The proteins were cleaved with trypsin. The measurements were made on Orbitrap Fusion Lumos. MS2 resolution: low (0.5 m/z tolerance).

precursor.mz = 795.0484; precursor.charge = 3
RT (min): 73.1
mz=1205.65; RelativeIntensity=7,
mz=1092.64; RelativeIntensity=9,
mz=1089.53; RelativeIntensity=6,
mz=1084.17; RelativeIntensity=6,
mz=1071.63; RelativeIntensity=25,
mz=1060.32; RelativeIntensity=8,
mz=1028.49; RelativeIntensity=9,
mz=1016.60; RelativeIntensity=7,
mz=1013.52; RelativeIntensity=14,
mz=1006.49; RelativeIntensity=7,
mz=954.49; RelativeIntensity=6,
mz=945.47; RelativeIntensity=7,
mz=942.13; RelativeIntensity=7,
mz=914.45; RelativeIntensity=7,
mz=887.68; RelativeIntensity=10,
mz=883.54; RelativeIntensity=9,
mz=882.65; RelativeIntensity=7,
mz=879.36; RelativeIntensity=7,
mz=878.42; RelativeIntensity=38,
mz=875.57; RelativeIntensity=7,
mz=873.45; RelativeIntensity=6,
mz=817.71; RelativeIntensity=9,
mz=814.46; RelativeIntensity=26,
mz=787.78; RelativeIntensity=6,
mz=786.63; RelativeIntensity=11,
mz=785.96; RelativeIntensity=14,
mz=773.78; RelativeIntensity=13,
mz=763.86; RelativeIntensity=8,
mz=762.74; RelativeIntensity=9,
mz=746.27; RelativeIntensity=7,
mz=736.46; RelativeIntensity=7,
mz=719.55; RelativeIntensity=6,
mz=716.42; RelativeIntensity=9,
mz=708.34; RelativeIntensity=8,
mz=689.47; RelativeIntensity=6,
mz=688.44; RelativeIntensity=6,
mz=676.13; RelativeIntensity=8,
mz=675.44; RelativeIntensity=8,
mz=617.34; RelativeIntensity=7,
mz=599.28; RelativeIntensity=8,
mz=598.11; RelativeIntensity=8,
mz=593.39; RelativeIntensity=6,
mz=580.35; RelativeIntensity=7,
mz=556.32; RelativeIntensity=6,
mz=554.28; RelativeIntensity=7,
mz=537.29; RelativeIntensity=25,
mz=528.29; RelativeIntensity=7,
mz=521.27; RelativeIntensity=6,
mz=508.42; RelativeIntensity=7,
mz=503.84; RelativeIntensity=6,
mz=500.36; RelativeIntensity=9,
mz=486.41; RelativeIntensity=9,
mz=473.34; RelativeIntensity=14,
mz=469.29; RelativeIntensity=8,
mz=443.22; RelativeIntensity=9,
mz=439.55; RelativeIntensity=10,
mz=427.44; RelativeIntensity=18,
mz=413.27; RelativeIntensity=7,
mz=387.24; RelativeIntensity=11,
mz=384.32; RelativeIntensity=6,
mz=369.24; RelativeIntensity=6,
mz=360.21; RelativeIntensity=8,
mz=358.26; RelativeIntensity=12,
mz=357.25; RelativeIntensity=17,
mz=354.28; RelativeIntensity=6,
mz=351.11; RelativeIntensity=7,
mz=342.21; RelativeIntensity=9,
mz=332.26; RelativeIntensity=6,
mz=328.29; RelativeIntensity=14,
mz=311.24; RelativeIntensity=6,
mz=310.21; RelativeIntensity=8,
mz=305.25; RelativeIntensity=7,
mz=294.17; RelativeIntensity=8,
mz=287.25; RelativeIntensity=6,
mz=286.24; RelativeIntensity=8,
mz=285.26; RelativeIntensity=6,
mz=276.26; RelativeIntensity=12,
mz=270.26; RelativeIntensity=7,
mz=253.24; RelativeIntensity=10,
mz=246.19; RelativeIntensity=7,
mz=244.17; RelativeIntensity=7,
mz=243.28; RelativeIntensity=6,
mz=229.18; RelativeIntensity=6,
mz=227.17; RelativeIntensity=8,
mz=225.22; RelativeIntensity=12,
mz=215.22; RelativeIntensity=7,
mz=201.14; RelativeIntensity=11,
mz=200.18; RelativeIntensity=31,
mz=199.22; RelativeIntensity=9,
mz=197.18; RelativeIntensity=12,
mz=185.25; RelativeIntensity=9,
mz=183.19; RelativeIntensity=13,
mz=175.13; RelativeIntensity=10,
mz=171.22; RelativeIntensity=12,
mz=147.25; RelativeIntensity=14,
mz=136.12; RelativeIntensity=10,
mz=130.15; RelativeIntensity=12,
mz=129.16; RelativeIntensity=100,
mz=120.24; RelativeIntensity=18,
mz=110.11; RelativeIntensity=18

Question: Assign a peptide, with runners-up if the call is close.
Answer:
- AKQDLEMEALTFKPEDWGM(ox)K: firm

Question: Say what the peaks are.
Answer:
129.16 → y1-H2O+
878.42 → y7+
200.18 → b2+
537.29 → y4+
120.24 → immonium F
328.29 → b3+
473.34 → b8++
147.25 → y1+
183.19 → b2-NH3+
276.26 → y2-H2O+
1092.64 → y18++
443.22 → b4+
1028.49 → y17++
310.21 → b3-H2O+
294.17 → y2+
945.47 → b8+
1006.49 → y8+
1016.60 → b9+
914.45 → y15++
879.36 → y7+ isotope
556.32 → b5+
503.84 → y8++